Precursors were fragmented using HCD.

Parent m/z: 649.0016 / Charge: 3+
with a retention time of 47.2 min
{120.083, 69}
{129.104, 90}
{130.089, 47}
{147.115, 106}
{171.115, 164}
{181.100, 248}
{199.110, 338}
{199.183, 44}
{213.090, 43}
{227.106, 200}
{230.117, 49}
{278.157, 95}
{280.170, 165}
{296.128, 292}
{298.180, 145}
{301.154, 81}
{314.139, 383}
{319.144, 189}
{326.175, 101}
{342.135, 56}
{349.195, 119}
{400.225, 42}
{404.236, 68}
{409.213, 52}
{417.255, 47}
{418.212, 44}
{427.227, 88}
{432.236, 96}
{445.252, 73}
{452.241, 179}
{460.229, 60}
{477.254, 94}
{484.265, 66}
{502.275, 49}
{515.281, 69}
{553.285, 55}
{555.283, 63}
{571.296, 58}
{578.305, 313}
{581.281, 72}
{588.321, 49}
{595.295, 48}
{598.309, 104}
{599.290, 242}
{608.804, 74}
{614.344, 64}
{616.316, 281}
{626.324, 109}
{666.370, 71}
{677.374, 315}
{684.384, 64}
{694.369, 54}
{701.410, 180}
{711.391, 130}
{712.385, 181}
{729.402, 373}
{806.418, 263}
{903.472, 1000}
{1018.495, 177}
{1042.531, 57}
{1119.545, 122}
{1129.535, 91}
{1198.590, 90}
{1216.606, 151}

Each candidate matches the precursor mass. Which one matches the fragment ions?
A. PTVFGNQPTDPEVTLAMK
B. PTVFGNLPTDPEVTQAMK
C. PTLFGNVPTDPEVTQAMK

B, PTVFGNLPTDPEVTQAMK. Matched b and y ions per candidate: 8 for A, 20 for B and 16 for C.

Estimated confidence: very strong
Fragment assignments: 120.083 is imm F, 129.104 is y1-H2O, 130.089 is y1-NH3, 147.115 is y1, 171.115 is a2, 181.100 is b2-H2O, 199.110 is b2, 213.090 is internal-DP, 227.106 is internal-PE, 230.117 is internal-TQ, 278.157 is y2, 280.170 is b3-H2O, 296.128 is internal-PTD-H2O, 298.180 is b3, 301.154 is internal-TQA, 314.139 is internal-PTD, 319.144 is internal-FGN, 326.175 is internal-PEV, 342.135 is internal-DPE, 349.195 is y3, 400.225 is internal-VTQA, 417.255 is a4, 418.212 is internal-VFGN, 427.227 is internal-LPTD, 445.252 is b4, 452.241 is y8++, 460.229 is y4-NH3, 477.254 is y4, 484.265 is b5-H2O, 502.275 is b5, 555.283 is internal-PEVTQ, 578.305 is y5, 588.321 is a6, 598.309 is b6-H2O, 599.290 is b6-NH3, 608.804 is y11++, 616.316 is b6, 626.324 is internal-PEVTQA, 677.374 is y6, 701.410 is a7, 711.391 is b7-H2O, 729.402 is b7, 806.418 is y7, 903.472 is y8, 1018.495 is y9, 1042.531 is b10, 1119.545 is y10, 1198.590 is y11-H2O, 1216.606 is y11